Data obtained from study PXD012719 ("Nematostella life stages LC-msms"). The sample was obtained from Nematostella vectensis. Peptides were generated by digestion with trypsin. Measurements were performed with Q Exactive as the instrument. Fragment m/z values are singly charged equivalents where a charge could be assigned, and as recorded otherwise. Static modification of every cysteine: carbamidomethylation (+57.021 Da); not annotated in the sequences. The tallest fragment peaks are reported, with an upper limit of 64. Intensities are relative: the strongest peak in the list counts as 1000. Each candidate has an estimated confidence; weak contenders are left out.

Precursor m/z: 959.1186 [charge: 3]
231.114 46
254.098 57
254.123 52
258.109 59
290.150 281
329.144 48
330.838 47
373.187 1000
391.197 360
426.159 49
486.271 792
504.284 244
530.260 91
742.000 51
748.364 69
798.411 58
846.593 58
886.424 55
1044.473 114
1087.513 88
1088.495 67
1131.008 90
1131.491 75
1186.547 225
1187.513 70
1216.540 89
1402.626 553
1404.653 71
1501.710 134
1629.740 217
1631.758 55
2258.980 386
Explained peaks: b3-18 (373.19), b4-18 (486.27), y11 (1402.63), y21 (2258.98), b3 (391.20), b2 (290.15), b4 (504.28), y22^2+ (1186.55), y14 (1629.74), y12 (1501.71), y4 (530.26), y10 (1216.54), y9 (1087.51), y6 (748.36), int. GEA (258.11), int. GEAA (329.14)
Best hit: (carb)-VFTLLGDGEAAEGAVWEAMHFAGYYK (40%)
Precursor neutral mass: 2874.334 Da